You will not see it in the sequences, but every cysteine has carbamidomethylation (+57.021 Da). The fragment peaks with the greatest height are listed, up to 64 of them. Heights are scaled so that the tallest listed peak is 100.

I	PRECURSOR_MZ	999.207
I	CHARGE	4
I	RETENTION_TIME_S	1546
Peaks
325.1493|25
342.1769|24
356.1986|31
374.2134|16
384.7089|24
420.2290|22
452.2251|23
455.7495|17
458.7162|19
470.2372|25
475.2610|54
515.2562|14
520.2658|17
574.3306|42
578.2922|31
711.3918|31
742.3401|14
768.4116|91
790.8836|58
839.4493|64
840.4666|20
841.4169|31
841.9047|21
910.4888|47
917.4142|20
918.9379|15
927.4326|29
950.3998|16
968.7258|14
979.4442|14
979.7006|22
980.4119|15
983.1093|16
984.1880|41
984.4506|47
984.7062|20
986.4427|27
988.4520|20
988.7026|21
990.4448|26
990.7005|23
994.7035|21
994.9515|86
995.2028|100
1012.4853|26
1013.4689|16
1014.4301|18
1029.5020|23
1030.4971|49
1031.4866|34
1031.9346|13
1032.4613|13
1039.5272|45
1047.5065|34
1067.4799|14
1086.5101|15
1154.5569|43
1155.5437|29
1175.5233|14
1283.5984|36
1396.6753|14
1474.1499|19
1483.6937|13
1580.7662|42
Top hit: QAAAQPHTEIPEGTTAEEAGIGDTPSLEDEAAGHVTQAR plus a calcium ion in place of two protons (+37.947 Da), site not determined (very likely, 90%)
Protein's organism: Homo sapiens
Marked peaks:
* 325.1493 = b4-NH3
* 342.1769 = b4
* 356.1986 = y6++
* 374.2134 = y3
* 384.7089 = y7++
* 420.2290 = y8++
* 452.2251 = b5-H2O
* 455.7495 = y9++
* 458.7162 = b9-H2O++
* 470.2372 = b5
* 475.2610 = y4
* 515.2562 = b10-H2O++
* 520.2658 = y10++
* 574.3306 = y5
* 578.2922 = int PHTEI
* 711.3918 = y6
* 768.4116 = y7
* 790.8836 = y15++
* 839.4493 = y8
* 841.4169 = y16++
* 910.4888 = y9
* 917.4142 = b9-NH3
* 918.9379 = y18-NH3++
* 927.4326 = y18++
* 950.3998 = b18++
* 983.1093 = y29+++
* 994.7035 = parent-H2O++++
* 994.9515 = parent-NH3++++
* 995.2028 = parent-NH3++++ M+1
* 1012.4853 = y20++
* 1014.4301 = b20++
* 1029.5020 = b10-H2O
* 1030.4971 = b10-NH3
* 1039.5272 = y10
* 1047.5065 = b10
* 1154.5569 = y11
* 1175.5233 = y34+++
* 1283.5984 = y12
* 1396.6753 = y13
* 1474.1499 = y29++
* 1483.6937 = y14
* 1580.7662 = y15

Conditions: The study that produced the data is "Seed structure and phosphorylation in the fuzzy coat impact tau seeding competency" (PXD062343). Taxon: Homo sapiens. In vitro kinase reaction (2.5 h, 30 °C); SDS-PAGE band excised, reduced, alkylated, in-gel trypsin digest; nano C18 LC (30 min gradient) on Orbitrap Exploris 480, DDA with HCD; phosphosite search with Proteome Discoverer. Recorded for this sample: treatment: GSK3 beta + SAPK4 (MAPK13) + CK1 delta kinases. Digestion: trypsin. Instrument used: Orbitrap Exploris 480. Fragmentation used: HCD.